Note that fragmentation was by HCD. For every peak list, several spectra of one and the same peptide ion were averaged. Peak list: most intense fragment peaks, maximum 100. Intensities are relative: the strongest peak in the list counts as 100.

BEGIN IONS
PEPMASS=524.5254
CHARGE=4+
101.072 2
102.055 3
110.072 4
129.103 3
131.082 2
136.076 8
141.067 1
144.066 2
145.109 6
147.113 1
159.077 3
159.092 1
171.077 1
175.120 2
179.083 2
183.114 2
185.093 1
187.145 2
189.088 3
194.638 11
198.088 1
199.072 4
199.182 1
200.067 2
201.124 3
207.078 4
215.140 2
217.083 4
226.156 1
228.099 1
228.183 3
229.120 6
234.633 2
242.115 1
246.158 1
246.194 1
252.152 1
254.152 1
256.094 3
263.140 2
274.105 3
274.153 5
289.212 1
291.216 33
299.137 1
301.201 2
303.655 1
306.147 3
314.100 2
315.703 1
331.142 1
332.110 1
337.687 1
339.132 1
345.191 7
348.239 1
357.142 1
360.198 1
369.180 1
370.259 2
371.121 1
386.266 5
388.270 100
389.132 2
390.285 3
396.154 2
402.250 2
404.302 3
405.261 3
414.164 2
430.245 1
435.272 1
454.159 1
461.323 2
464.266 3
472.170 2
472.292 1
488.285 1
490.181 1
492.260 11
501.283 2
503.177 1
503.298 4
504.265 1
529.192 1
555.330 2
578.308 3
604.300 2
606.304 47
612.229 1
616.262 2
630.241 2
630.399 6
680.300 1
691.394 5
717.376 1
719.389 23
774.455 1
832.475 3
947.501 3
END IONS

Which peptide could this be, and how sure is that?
{"(itraq4)-EAFNLLDTDGTGTIDPK(itraq4)": "near certain, 99%"}

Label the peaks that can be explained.
mz,ion
102.055,imm. E
131.082,internal GT-CO
141.067,internal GT-H2O
145.109,cleaved tag
159.077,internal GT
187.145,internal TI-CO
189.088,internal DT-CO
194.638,y(2)++
199.072,internal DT-H2O
201.124,internal LD-CO
215.140,internal TI
217.083,internal DT
229.120,internal LD
246.158,a(1)
252.152,y(3)++
256.094,internal TDG-H2O
274.105,internal TDG
274.153,b(1)
291.216,y(1)
314.100,internal DTD-H2O
332.110,internal DTD
345.191,b(2)
370.259,y(2)-H2O
388.270,y(2)
389.132,internal DTDG
464.266,a(3)
488.285,internal FNLL
492.260,b(3)
503.298,y(3)
578.308,a(4)
606.304,b(4)
691.394,a(5)
719.389,b(5)
774.455,y(6)
832.475,b(6)
947.501,b(7)